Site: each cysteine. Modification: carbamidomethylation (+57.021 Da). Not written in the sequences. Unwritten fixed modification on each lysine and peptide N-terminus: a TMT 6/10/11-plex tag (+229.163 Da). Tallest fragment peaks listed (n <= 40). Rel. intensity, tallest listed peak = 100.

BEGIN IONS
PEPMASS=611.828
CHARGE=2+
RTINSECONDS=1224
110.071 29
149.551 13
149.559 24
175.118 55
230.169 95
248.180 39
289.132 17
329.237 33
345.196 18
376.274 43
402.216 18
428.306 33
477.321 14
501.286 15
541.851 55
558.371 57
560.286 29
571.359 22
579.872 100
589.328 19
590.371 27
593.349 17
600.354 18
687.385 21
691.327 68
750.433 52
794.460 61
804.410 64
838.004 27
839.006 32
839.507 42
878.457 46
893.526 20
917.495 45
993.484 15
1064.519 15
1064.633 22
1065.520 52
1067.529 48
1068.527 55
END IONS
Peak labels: 175.118 is y1 +R, 878.457 is y7, 345.196 is b1 +D, 560.286 is b3 +SQ, 691.327 is b4 +M, 804.410 is b5 +I, 917.495 is b6 +L, 289.132 is y2-NH3, 402.216 is y3-NH3, 230.169 is tag ion
Putative IDs:
1) DSQMILMR (99%)
PTMs: only the fixed ones | Calculated mass: 1221.6413 Da | Share of listed intensity explained: 31% | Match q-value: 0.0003 | Protein match: chitin synthase (CTHT_0030070, G0S3N9) | Position in protein: 1350-1357 | Precursor neutral mass: 1221.641 Da

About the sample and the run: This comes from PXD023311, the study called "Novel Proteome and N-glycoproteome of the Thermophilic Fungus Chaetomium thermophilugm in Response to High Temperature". Sample species: Thermochaetoides thermophila. Experimental condition: strain: CGMCC 3.17990; material: mycelium; medium: CCM medium; time: 3 days growth; temperature: 30, 50 and 55 °C mixed in one TMT set; fraction: 7. Digestion protease: trypsin. Fragment spectra were generated by HCD and measured on Q Exactive Plus.